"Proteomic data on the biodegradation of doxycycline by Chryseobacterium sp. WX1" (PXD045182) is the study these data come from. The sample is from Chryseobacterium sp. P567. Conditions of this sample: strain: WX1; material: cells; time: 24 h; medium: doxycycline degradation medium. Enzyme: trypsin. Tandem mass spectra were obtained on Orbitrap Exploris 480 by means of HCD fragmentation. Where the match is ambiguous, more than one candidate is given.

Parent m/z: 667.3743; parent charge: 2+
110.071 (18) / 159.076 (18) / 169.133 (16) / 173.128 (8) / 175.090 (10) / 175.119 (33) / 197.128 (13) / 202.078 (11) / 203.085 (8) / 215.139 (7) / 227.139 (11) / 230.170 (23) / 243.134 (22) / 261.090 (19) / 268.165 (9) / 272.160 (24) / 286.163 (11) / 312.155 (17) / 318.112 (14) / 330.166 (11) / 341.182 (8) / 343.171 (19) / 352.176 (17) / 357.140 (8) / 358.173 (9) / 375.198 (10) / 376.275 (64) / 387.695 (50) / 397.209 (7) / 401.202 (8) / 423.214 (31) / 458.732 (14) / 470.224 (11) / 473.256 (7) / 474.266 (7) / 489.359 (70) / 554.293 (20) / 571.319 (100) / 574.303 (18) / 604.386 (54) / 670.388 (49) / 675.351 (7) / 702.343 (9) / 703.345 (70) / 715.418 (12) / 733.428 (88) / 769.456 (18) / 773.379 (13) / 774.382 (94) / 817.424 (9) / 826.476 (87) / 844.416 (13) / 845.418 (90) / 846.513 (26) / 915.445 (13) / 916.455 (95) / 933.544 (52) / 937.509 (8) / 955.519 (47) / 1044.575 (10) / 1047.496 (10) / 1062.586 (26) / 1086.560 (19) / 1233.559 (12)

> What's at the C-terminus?
K = lysine.

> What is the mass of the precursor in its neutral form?
M = (m/z − 1.00728) × 2 = 1332.734 Da.

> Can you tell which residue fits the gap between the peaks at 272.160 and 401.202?
Spacing 129.042 -> glutamate (E), residue mass 129.043.

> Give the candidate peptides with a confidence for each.
1. SAIESIEDIK[TMT6plex] (high)

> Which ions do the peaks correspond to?
159.076	b2
230.170	cleaved tag
272.160	b3
312.155	internal IES-H2O
330.166	internal IES
376.275	y1
401.202	b4
470.224	b5-H2O
489.359	y2
604.386	y3
715.418	y4-H2O
733.428	y4
846.513	y5
933.544	y6
1044.575	y7-H2O
1062.586	y7

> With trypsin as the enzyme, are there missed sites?
There are none.

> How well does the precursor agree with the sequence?
Computed m/z 667.3743, giving +0.1 ppm error.